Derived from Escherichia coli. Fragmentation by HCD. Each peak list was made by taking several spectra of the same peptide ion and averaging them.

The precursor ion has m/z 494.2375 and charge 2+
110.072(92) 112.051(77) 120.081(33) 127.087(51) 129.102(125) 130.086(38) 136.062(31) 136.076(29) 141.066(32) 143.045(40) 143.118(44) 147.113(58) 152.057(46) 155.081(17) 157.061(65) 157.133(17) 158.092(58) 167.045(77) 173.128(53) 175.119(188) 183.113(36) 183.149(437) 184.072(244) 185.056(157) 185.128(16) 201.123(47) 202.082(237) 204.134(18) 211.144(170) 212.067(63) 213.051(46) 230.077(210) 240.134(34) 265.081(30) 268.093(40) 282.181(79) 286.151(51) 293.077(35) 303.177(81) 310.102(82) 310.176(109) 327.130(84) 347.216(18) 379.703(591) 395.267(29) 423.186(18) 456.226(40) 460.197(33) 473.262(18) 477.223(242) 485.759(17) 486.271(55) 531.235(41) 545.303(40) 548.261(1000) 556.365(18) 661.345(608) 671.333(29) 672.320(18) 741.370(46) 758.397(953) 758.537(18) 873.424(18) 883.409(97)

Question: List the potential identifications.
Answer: NDPLAM(carb)QR [0.99]

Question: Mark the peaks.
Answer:
| m/z | ion |
|---|---|
| 157.133 | int. LA-CO |
| 158.092 | y1-NH3+ |
| 175.119 | y1+ |
| 183.149 | int. PL-CO |
| 185.128 | int. LA |
| 202.082 | a2+ |
| 211.144 | int. PL |
| 212.067 | b2-H2O+ |
| 213.051 | b2-NH3+ |
| 230.077 | b2+ |
| 282.181 | int. PLA |
| 286.151 | y2-NH3+ |
| 303.177 | y2+ |
| 310.102 | b3-NH3+ |
| 327.130 | b3+ |
| 379.703 | y6++ |
| 423.186 | b4-NH3+ |
| 456.226 | int. PLAM(carb) |
| 460.197 | y3-NH3+ |
| 477.223 | y3+ |
| 531.235 | y4-NH3+ |
| 548.261 | y4+ |
| 661.345 | y5+ |
| 741.370 | y6-NH3+ |
| 758.397 | y6+ |
| 873.424 | y7+ |

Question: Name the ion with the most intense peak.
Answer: The peak at m/z 548.261 is the ion y4+, which here means the last 4 residues (AMQR), charge 1+.